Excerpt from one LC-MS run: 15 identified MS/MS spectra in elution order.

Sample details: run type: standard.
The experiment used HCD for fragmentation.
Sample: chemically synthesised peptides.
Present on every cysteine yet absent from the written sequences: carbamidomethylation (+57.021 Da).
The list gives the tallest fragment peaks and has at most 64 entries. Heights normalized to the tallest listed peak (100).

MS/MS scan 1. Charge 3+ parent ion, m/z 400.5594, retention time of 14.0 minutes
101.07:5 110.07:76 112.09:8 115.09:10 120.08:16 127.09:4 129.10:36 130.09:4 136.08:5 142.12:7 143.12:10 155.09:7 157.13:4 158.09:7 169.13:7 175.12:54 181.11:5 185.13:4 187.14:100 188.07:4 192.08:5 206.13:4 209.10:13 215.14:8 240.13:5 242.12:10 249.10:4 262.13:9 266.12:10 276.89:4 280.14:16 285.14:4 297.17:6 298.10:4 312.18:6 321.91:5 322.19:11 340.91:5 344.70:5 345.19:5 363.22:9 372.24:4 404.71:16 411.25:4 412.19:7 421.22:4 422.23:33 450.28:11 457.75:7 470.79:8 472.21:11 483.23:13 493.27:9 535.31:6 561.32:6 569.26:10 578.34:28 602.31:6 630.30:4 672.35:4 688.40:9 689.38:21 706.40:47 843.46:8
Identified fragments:
* 187.14 = a2+
* 110.07 = imm(H)
* 175.12 = y1+
* 706.40 = y5+
* 422.23 = y6++
* 578.34 = y4+
* 689.38 = y5-NH3+
* 280.14 = int(AAH)
* 120.08 = imm(F)
* 209.10 = int(AH)
* 450.28 = y3+
* 322.19 = y2+
* 266.12 = int(HQ)
* 493.27 = y8++
* 843.46 = y6+
* 112.09 = imm(R-NH3)
* 215.14 = b2+
* 158.09 = y1-NH3+
* 457.75 = y7++
* 561.32 = y4-NH3+
* 345.19 = y5-NH3++
* 101.07 = imm(Q)
* 181.11 = int(AH-CO)
* 157.13 = int(LA-CO)
* 185.13 = int(LA)
Match: TLAAHQQKFR [0.99]
Elemental formula: C53H86N18O14
Precursor error: -0.6 ppm
Intensity explained: 64%
Backbone bonds with an ion: 8 of 9

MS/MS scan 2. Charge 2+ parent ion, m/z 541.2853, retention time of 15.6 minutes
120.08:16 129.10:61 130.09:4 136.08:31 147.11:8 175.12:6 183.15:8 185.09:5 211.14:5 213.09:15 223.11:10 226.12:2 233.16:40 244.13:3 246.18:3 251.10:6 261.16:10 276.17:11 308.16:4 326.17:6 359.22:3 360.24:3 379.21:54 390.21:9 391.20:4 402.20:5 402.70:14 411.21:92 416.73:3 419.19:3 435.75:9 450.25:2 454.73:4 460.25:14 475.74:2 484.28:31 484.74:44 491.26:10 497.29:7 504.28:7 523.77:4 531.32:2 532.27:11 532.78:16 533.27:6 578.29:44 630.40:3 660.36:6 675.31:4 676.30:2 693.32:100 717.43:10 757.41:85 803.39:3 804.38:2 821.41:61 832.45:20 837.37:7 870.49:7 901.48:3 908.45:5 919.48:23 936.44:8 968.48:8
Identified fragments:
* 693.32 = y7+
* 411.21 = y8++
* 821.41 = y8+
* 578.29 = y6+
* 484.74 = y9++
* 233.16 = a2+
* 532.78 = parent-NH3++
* 120.08 = imm(F)
* 402.70 = y8-NH3++
* 276.17 = int(FK)
* 261.16 = b2+
* 491.26 = y5+
* 390.21 = y4+
* 968.48 = y9+
* 504.28 = b4+
* 175.12 = y1+
* 402.20 = b8-NH3++
* 675.31 = y7-H2O+
* 391.20 = int(FKD)
* 244.13 = int(KD)
* 803.39 = b8-NH3+
* 475.74 = y9-H2O++
* 804.38 = y8-NH3+
Match: LFKDSTGASR [0.99]
Elemental formula: C46H76N14O16
Precursor error: -0.3 ppm
Intensity explained: 50%
Backbone bonds with an ion: 7 of 9
Probably mixed in: YSDSVREVK, charge 2, m/z 541.78; its peaks: y1+ 147.11, y2+ 246.18, b2+ 251.10, y4+ 531.32, y6+ 717.43, y7+ 832.45, b7+ 837.37, y8+ 919.48, b8+ 936.44

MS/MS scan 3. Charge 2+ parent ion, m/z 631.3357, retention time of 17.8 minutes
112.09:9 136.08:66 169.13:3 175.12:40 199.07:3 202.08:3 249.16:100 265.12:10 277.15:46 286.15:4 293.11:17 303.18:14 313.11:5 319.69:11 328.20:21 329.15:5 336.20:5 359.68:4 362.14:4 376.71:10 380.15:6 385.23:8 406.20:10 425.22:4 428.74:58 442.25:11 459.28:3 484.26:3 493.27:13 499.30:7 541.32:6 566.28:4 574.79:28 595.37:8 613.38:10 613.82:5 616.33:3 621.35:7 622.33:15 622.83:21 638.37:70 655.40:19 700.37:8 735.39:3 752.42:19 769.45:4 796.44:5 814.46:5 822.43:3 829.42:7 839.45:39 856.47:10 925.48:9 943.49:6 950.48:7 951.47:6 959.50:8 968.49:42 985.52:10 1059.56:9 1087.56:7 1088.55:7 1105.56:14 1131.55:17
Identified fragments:
* 249.16 = a2+
* 638.37 = y5-NH3+
* 136.08 = imm(Y)
* 428.74 = y7++
* 277.15 = b2+
* 968.49 = y8-NH3+
* 175.12 = y1+
* 839.45 = y7-NH3+
* 574.79 = y9++
* 328.20 = y5++
* 622.83 = parent-NH3++
* 752.42 = y6-NH3+
* 655.40 = y5+
* 1131.55 = y9-NH3+
* 293.11 = int(YE)
* 622.33 = parent-H2O++
* 303.18 = y2+
* 493.27 = y8++
* 442.25 = y3-NH3+
* 319.69 = y5-NH3++
* 265.12 = int(YE-CO)
* 406.20 = b3+
* 985.52 = y8+
* 856.47 = y7+
* 376.71 = y6-NH3++
* 112.09 = imm(R-NH3)
* 1059.56 = a9+
* 959.50 = b8+
* 385.23 = y6++
* 1088.55 = b9+ iso1
* 1087.56 = b9+
* 541.32 = y4-NH3+
* 380.15 = int(YES)
* 566.28 = y9-NH3++
* 769.45 = y6+
* 286.15 = y2-NH3+
* 362.14 = int(YES-H2O)
* 484.26 = y8-H2O++
* 459.28 = y3+
* 202.08 = int(SN)
Match: LYESNPVRQR [0.99]
Elemental formula: C54H88N18O17
Precursor error: -0.5 ppm
Intensity explained: 85%
Backbone bonds with an ion: 8 of 9

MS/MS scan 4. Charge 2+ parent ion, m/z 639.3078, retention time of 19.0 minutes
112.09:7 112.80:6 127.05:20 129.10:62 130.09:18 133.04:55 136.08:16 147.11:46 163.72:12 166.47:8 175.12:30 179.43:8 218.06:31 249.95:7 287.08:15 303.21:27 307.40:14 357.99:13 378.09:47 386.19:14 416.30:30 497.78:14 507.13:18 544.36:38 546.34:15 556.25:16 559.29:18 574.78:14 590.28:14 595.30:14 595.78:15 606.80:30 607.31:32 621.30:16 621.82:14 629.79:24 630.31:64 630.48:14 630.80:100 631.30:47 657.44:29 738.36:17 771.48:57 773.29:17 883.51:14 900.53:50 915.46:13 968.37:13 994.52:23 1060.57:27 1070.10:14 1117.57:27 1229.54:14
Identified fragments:
* 630.80 = parent-NH3++
* 630.31 = parent-H2O++
* 129.10 = y1-H2O+
* 771.48 = y6+
* 133.04 = a1+
* 900.53 = y7+
* 378.09 = b3+
* 147.11 = y1+
* 544.36 = y4+
* 218.06 = b2+
* 416.30 = y3+
* 657.44 = y5+
* 1117.57 = y9+
* 303.21 = y2+
* 1060.57 = y8+
* 559.29 = y9++
* 130.09 = y1-NH3+
* 507.13 = b4+
* 883.51 = y7-NH3+
* 112.09 = imm(R-NH3)
Match: CGCENLQLRK [0.99]
Elemental formula: C50H88N18O17S2
Precursor error: -0.5 ppm
Intensity explained: 58%
Backbone bonds with an ion: 9 of 9

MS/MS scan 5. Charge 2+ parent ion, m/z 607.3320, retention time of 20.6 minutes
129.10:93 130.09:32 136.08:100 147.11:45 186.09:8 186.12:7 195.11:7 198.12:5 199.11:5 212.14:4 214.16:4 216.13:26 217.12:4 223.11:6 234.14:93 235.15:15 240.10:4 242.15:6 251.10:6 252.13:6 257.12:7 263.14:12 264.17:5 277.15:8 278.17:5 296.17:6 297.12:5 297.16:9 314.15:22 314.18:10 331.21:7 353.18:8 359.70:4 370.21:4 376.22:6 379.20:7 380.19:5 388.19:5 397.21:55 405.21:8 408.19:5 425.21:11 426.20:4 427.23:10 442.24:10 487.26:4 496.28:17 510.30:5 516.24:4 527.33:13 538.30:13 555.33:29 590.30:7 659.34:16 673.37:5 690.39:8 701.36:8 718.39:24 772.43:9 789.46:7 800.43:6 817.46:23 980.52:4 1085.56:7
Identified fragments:
* 136.08 = imm(Y)
* 234.14 = y2+
* 129.10 = y1-H2O+
* 397.21 = y3+
* 147.11 = y1+
* 130.09 = y1-NH3+
* 555.33 = b5+
* 216.13 = y2-H2O+
* 718.39 = b6+
* 817.46 = b7+
* 314.15 = int(GQQ)
* 496.28 = y4+
* 659.34 = y5+
* 235.15 = int(YV-CO)
* 527.33 = a5+
* 538.30 = b5-NH3+
* 263.14 = int(YV)
* 425.21 = b4-NH3+
* 427.23 = int(GQQI)
* 314.18 = b3+
* 442.24 = b4+
* 772.43 = y6+
* 297.16 = b3-NH3+
* 277.15 = int(IY)
* 701.36 = b6-NH3+
* 690.39 = a6+
* 186.09 = int(GQ)
* 405.21 = int(QIY)
* 186.12 = b2+
* 789.46 = a7+
* 379.20 = y3-H2O+
* 1085.56 = y9+
* 257.12 = int(QQ)
* 242.15 = int(QI)
* 251.10 = int(YS)
* 296.17 = b3-H2O+
* 800.43 = b7-NH3+
* 223.11 = int(YS-CO)
* 376.22 = int(IYV)
* 278.17 = b5++
* 980.52 = b8+
* 214.16 = int(QI-CO)
* 426.20 = int(YVY)
* 217.12 = y2-NH3+
* 370.21 = int(QQI)
* 359.70 = b6++
Match: KGQQIYVYSK [0.99]
Elemental formula: C56H88N14O16
Precursor error: -0.7 ppm
Intensity explained: 90%
Backbone bonds with an ion: 9 of 9

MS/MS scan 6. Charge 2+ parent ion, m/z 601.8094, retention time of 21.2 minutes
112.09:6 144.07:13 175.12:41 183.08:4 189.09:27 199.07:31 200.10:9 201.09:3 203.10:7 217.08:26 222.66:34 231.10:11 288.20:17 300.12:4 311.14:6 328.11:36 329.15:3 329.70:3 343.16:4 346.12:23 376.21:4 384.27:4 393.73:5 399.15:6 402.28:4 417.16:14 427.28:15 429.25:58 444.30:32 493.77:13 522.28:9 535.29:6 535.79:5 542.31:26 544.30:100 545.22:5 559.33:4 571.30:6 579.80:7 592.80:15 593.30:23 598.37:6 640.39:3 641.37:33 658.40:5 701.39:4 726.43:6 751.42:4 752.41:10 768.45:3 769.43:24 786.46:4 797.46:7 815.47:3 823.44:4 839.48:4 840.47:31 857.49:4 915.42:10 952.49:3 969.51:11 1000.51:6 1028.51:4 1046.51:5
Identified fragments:
* 544.30 = y9++
* 429.25 = y7++
* 175.12 = y1+
* 328.11 = b3-H2O+
* 641.37 = y5-NH3+
* 444.30 = y3+
* 840.47 = y7-NH3+
* 199.07 = b2-H2O+
* 189.09 = a2+
* 542.31 = y4-NH3+
* 217.08 = b2+
* 769.43 = y6-NH3+
* 346.12 = b3+
* 593.30 = parent-NH3++
* 288.20 = y2+
* 427.28 = y3-NH3+
* 592.80 = parent-H2O++
* 417.16 = b4+
* 493.77 = y8++
* 231.10 = int(TE)
* 969.51 = y8-NH3+
* 915.42 = b8+
* 200.10 = int(AQ)
* 203.10 = int(TE-CO)
* 112.09 = imm(R-NH3)
* 399.15 = b4-H2O+
* 535.29 = y9-H2O++
* 393.73 = y6++
* 658.40 = y5+
* 535.79 = y9-NH3++
* 545.22 = b5+
* 183.08 = int(EA-H2O)
* 857.49 = y7+
* 786.46 = y6+
* 559.33 = y4+
* 839.48 = y7-H2O+
* 343.16 = int(QVD)
* 329.70 = y5++
* 640.39 = y5-H2O+
* 201.09 = int(EA)
* 768.45 = y6-H2O+
Match: DTEAQVDRLR [0.99]
Elemental formula: C48H83N17O19
Precursor error: -0.7 ppm
Intensity explained: 82%
Backbone bonds with an ion: 9 of 9

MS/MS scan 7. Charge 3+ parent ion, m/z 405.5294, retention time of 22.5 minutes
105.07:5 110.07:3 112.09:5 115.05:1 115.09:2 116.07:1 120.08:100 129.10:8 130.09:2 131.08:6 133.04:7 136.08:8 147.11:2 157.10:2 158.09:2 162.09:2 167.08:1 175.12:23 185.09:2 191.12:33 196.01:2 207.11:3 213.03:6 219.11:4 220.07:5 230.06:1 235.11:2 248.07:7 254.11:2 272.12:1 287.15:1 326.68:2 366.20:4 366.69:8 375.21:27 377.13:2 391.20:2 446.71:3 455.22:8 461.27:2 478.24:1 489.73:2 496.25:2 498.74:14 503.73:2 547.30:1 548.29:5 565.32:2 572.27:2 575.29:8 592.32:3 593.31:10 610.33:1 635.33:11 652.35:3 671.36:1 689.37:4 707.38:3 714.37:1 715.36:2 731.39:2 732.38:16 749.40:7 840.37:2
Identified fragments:
* 120.08 = imm(F)
* 191.12 = a2+
* 375.21 = y6++
* 175.12 = y1+
* 732.38 = y6-NH3+
* 498.74 = y8++
* 635.33 = y5-NH3+
* 455.22 = y7++
* 366.69 = y6-NH3++
* 575.29 = int(PSSFR)
* 749.40 = y6+
* 133.04 = imm(C(cam))
* 248.07 = int(SC)
* 548.29 = y4-NH3+
* 220.07 = int(SC-CO)
* 112.09 = imm(R-NH3)
* 366.20 = y6-H2O++
* 219.11 = b2+
* 207.11 = int(FS-CO)
* 652.35 = y5+
* 446.71 = y7-NH3++
* 326.68 = y5++
* 157.10 = int(PS-CO)
* 254.11 = int(PSS-H2O)
* 185.09 = int(PS)
* 158.09 = y1-NH3+
* 572.27 = y9++
* 731.39 = y6-H2O+
* 489.73 = y8-H2O++
* 235.11 = int(FS)
* 565.32 = y4+
* 167.08 = int(PS-H2O)
* 230.06 = int(SC-H2O)
* 547.30 = y4-H2O+
* 272.12 = int(PSS)
* 478.24 = int(SSFR)
Match: AFSCPSSFRR [0.99]
Elemental formula: C52H79N17O15S
Precursor error: +0.1 ppm
Intensity explained: 79%
Backbone bonds with an ion: 7 of 9

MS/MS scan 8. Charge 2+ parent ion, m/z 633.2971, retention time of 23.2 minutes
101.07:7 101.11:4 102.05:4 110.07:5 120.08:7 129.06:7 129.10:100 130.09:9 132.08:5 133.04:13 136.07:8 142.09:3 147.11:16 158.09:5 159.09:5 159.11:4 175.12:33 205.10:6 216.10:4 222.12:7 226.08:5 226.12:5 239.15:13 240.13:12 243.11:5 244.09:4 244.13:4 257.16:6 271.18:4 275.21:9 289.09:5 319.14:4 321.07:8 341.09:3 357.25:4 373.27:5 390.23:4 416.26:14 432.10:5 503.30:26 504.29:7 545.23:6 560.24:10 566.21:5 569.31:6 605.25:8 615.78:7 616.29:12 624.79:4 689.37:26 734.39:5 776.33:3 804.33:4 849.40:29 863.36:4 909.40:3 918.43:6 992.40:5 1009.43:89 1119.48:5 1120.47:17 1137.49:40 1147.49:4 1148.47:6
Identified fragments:
* 1009.43 = y8+
* 1137.49 = y9+
* 175.12 = y1+
* 849.40 = y7+
* 689.37 = y6+
* 503.30 = y5+
* 1120.47 = y9-NH3+
* 416.26 = y4+
* 239.15 = b2-H2O+
* 133.04 = imm(C(cam))
* 240.13 = b2-NH3+
* 560.24 = y9-H2O++
* 321.07 = int(CC)
* 101.07 = imm(Q)
* 129.06 = int(GA)
* 257.16 = b2+
* 159.09 = imm(W)
* 1119.48 = y9-H2O+
* 158.09 = y1-NH3+
* 289.09 = int(QC)
* 992.40 = y8-NH3+
* 624.79 = parent-NH3++
* 271.18 = y2-NH3+
* 216.10 = int(SGA)
* 101.11 = a1+
Match: KQCCWSGALR [0.99]
Elemental formula: C52H84N18O15S2
Precursor error: -0.7 ppm
Intensity explained: 55%
Backbone bonds with an ion: 7 of 9

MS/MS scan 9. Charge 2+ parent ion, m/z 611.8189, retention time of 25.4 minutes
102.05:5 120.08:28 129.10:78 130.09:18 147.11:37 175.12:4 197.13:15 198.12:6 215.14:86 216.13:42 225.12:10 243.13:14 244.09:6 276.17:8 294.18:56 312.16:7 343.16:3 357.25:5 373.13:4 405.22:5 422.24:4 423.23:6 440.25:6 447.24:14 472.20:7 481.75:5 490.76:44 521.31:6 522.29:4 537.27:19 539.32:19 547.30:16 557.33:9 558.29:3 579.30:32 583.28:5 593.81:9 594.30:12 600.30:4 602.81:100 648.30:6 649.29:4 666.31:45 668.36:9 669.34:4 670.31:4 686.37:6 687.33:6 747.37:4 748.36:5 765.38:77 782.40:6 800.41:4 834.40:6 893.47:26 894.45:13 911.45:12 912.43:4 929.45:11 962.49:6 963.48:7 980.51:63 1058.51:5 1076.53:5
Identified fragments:
* 602.81 = parent-H2O++
* 215.14 = a2+
* 129.10 = y1-H2O+
* 765.38 = y6+
* 980.51 = y8+
* 294.18 = y2+
* 666.31 = y5+
* 490.76 = y8++
* 216.13 = int(SK)
* 147.11 = y1+
* 120.08 = imm(F)
* 893.47 = y7+
* 539.32 = b5-H2O+
* 537.27 = y4+
* 130.09 = y1-NH3+
* 547.30 = y9++
* 243.13 = b2+
* 447.24 = y7++
* 911.45 = b8-H2O+
* 929.45 = b8+
* 225.12 = b2-H2O+
* 557.33 = b5+
* 668.36 = b6-H2O+
* 276.17 = y2-H2O+
* 312.16 = b3-H2O+
* 472.20 = int(VENE)
* 963.48 = y8-NH3+
* 244.09 = int(EN)
* 648.30 = y5-H2O+
* 198.12 = int(SK-H2O)
* 440.25 = b4-H2O+
* 686.37 = b6+
* 423.23 = y3+
* 962.49 = y8-H2O+
* 782.40 = b7-H2O+
* 102.05 = a1+
* 481.75 = y8-H2O++
* 405.22 = y3-H2O+
* 748.36 = y6-NH3+
* 1076.53 = b9+
* 1058.51 = b9-H2O+
* 800.41 = b7+
* 373.13 = int(ENE)
* 747.37 = y6-H2O+
* 912.43 = b8-NH3+
* 669.34 = b6-NH3+
* 343.16 = int(VEN)
Match: ELSKVENEFK [0.99]
Elemental formula: C54H87N13O19
Precursor error: -0.7 ppm
Intensity explained: 88%
Backbone bonds with an ion: 9 of 9

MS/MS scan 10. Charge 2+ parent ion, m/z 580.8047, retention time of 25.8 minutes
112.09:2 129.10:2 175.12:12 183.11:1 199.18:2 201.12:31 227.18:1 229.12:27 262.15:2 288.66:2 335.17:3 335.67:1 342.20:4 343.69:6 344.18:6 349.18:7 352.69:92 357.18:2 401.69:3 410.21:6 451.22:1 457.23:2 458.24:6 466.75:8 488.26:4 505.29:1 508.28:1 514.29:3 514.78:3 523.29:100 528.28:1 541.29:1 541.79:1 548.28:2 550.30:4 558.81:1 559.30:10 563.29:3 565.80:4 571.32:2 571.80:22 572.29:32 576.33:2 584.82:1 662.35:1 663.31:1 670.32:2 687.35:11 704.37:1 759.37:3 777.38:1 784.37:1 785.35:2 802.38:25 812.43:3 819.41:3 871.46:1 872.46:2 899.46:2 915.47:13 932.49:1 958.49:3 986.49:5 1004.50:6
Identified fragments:
* 523.29 = y9++
* 352.69 = y6++
* 572.29 = parent-NH3++
* 201.12 = a2+
* 229.12 = b2+
* 802.38 = y7-NH3+
* 571.80 = parent-H2O++
* 915.47 = y8-NH3+
* 175.12 = y1+
* 687.35 = y6-NH3+
* 559.30 = y5-NH3+
* 466.75 = y8++
* 349.18 = y3+
* 410.21 = y7++
* 344.18 = y6-NH3++
* 458.24 = y8-NH3++
* 343.69 = y6-H2O++
* 986.49 = b9+
* 342.20 = b3+
* 488.26 = y4-NH3+
* 819.41 = y7+
* 514.78 = y9-NH3++
* 958.49 = a9+
* 514.29 = y9-H2O++
* 401.69 = y7-NH3++
* 812.43 = b7+
* 457.23 = b4+
* 262.15 = y2+
* 199.18 = int(LL-CO)
* 112.09 = imm(R-NH3)
* 288.66 = y5++
* 899.46 = b8+
* 576.33 = y5+
* 357.18 = int(LDQ)
* 932.49 = y8+
* 704.37 = y6+
* 871.46 = a8+
* 505.29 = y4+
* 227.18 = int(LL)
Match: DLLDQARSSR [0.99]
Elemental formula: C46H81N17O18
Precursor error: +0.3 ppm
Intensity explained: 90%
Backbone bonds with an ion: 9 of 9

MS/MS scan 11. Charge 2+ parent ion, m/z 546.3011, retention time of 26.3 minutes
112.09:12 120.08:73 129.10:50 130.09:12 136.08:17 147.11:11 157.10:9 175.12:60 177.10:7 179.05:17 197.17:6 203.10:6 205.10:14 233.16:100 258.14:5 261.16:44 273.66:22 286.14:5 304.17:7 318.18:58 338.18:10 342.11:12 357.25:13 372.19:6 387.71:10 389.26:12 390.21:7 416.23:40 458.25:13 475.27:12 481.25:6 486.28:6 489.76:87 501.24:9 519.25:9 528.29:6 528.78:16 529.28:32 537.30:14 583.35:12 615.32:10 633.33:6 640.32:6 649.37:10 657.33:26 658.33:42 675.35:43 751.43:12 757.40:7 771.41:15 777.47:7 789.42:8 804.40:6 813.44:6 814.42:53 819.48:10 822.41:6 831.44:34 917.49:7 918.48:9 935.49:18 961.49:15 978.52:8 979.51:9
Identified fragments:
* 233.16 = a2+
* 489.76 = y9++
* 120.08 = imm(F)
* 175.12 = y1+
* 318.18 = b3+
* 814.42 = y8-NH3+
* 129.10 = int(GV-CO)
* 261.16 = b2+
* 675.35 = y6+
* 658.33 = y6-NH3+
* 416.23 = y8++
* 831.44 = y8+
* 529.28 = y5-NH3+
* 273.66 = y5++
* 961.49 = y9-NH3+
* 205.10 = int(FG)
* 537.30 = parent-H2O++
* 458.25 = y4-NH3+
* 112.09 = imm(R-NH3)
* 475.27 = y4+
* 387.71 = y7++
* 338.18 = y6++
* 979.51 = y9+ iso1
* 157.10 = int(GV)
* 978.52 = y9+
* 304.17 = int(FGV)
* 917.49 = b9+
* 177.10 = int(FG-CO)
* 757.40 = y7-NH3+
* 813.44 = y8-H2O+
* 481.25 = y9-NH3++
* 286.14 = int(GVE)
Match: LFGVEASGRR [0.99]
Elemental formula: C47H78N16O14
Precursor error: -0.6 ppm
Intensity explained: 73%
Backbone bonds with an ion: 7 of 9

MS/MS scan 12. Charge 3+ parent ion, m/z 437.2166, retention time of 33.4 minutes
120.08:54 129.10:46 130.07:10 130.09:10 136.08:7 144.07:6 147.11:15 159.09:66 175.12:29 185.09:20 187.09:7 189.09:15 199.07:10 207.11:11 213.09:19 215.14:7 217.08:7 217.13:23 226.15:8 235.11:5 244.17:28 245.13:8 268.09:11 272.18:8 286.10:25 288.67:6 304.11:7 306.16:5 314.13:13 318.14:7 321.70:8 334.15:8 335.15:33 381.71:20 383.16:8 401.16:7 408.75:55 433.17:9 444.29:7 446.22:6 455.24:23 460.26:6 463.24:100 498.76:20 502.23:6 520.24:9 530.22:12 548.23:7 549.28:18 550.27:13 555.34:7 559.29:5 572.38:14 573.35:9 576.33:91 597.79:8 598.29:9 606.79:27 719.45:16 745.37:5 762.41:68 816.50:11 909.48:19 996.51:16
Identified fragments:
* 463.24 = y3+
* 576.33 = y4+
* 762.41 = y5+
* 159.09 = imm(W)
* 120.08 = imm(F)
* 335.15 = y2+
* 175.12 = y1+
* 606.79 = y9++
* 286.10 = int(DTS-H2O)
* 455.24 = y6++
* 381.71 = y5++
* 498.76 = y7++
* 185.09 = a2+
* 213.09 = b2+
* 909.48 = y6+
* 549.28 = y8++
* 996.51 = y7+
* 189.09 = int(TS)
* 314.13 = b3+
* 530.22 = b5-H2O+
* 207.11 = int(SF-CO)
* 199.07 = int(DT-H2O)
* 598.29 = y9-H2O++ iso1
* 520.24 = a5+
* 334.15 = int(FW)
* 597.79 = y9-H2O++
* 383.16 = b4-H2O+
* 548.23 = b5+
* 217.08 = int(DT)
* 401.16 = b4+
* 304.11 = int(DTS)
* 446.22 = y3-NH3+
* 288.67 = y4++
* 306.16 = int(FW-CO)
* 235.11 = int(SF)
Match: PDTSFWIKCR [0.99]
Elemental formula: C59H88N16O16S
Precursor error: -0.4 ppm
Intensity explained: 68%
Backbone bonds with an ion: 9 of 9

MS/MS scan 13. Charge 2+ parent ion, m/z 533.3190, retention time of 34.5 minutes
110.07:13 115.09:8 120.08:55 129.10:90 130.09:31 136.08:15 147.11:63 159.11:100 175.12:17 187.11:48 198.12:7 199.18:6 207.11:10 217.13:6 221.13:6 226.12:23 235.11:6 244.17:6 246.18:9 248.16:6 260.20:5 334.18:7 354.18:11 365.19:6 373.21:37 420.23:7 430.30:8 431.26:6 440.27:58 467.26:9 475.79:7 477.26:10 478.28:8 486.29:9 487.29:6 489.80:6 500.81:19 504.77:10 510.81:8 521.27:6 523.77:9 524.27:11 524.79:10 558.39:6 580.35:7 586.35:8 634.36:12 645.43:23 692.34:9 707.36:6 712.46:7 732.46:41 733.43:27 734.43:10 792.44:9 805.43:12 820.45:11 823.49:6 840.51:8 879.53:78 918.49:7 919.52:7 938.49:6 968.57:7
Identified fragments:
* 159.11 = a2+
* 129.10 = y1-H2O+
* 879.53 = y8+
* 147.11 = y1+
* 440.27 = y8++
* 120.08 = imm(F)
* 187.11 = b2+
* 732.46 = y7+
* 130.09 = y1-NH3+
* 645.43 = y6+
* 820.45 = b8+
* 207.11 = int(FS-CO)
* 246.18 = y2+
* 430.30 = y4+
* 919.52 = b9+
* 334.18 = b3+
* 431.26 = y8-H2O++
* 489.80 = y9++
* 558.39 = y5+
* 235.11 = int(FS)
Match: SVFSSKALVK [0.99]
Elemental formula: C49H84N12O14
Precursor error: +0.4 ppm
Intensity explained: 60%
Backbone bonds with an ion: 8 of 9

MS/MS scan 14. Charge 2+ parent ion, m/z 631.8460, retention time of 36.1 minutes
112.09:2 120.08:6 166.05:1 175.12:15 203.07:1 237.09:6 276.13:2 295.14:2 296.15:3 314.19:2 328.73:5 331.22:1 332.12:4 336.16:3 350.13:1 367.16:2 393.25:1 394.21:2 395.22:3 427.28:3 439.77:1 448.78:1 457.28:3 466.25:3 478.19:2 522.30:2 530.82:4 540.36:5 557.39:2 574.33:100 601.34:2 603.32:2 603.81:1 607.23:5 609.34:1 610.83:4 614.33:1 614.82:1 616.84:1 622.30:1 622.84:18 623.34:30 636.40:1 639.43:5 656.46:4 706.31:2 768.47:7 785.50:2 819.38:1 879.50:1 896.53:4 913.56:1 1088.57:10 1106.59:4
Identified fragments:
* 574.33 = y9++
* 623.34 = parent-NH3++
* 622.84 = parent-H2O++
* 175.12 = y1+
* 1088.57 = b9+
* 768.47 = y6-NH3+
* 120.08 = imm(F)
* 639.43 = y5-NH3+
* 607.23 = b5+
* 328.73 = y5++
* 540.36 = y4-NH3+
* 530.82 = y8++
* 656.46 = y5+
* 896.53 = y7-NH3+
* 332.12 = b3-H2O+
* 427.28 = y3-NH3+
* 457.28 = y7++
* 785.50 = y6+
* 706.31 = b6+
* 314.19 = y2-NH3+
* 276.13 = int(FQ)
* 522.30 = y8-NH3++
* 557.39 = y4+
* 112.09 = imm(R-NH3)
* 478.19 = b4+
* 393.25 = y6++
* 350.13 = b3+
* 331.22 = y2+
* 819.38 = b7+
* 913.56 = y7+
* 203.07 = b2+
Match: DSFQEVILRR [0.99]
Elemental formula: C55H91N17O17
Precursor error: -0.3 ppm
Intensity explained: 84%
Backbone bonds with an ion: 9 of 9

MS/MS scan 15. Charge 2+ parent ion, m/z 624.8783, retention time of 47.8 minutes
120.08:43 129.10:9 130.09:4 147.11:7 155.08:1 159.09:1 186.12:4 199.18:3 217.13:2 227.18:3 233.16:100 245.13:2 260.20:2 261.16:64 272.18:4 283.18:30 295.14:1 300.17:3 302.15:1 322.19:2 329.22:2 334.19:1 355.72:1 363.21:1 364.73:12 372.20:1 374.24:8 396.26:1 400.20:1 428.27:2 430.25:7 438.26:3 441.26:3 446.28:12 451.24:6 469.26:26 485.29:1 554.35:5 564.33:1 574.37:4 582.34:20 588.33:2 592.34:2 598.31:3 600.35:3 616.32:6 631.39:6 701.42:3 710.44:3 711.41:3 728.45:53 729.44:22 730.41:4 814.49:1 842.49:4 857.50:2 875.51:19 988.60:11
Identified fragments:
* 233.16 = a2+
* 261.16 = b2+
* 728.45 = y6+
* 120.08 = imm(F)
* 283.18 = int(PGK)
* 469.26 = int(PGKW)
* 582.34 = int(PGKWI)
* 875.51 = y7+
* 364.73 = y6++
* 446.28 = y3+
* 988.60 = y8+
* 129.10 = y1-H2O+
* 374.24 = b3+
* 430.25 = int(FPGK)
* 147.11 = y1+
* 631.39 = y5+
* 574.37 = y4+
* 272.18 = int(WI-CO)
* 186.12 = int(GK)
* 130.09 = y1-NH3+
* 199.18 = int(II-CO)
* 227.18 = int(II)
* 438.26 = y7++
* 300.17 = int(WI)
* 600.35 = b5-H2O+
* 260.20 = y2+
* 245.13 = int(FP)
* 217.13 = int(FP-CO)
* 428.27 = y3-H2O+
* 372.20 = int(GKW)
* 485.29 = int(GKWI)
* 155.08 = int(PG)
* 159.09 = imm(W)
* 302.15 = int(FPG)
Match: FIIFPGKWIK [0.99]
Elemental formula: C66H97N13O11
Precursor error: -0.8 ppm
Intensity explained: 85%
Backbone bonds with an ion: 8 of 9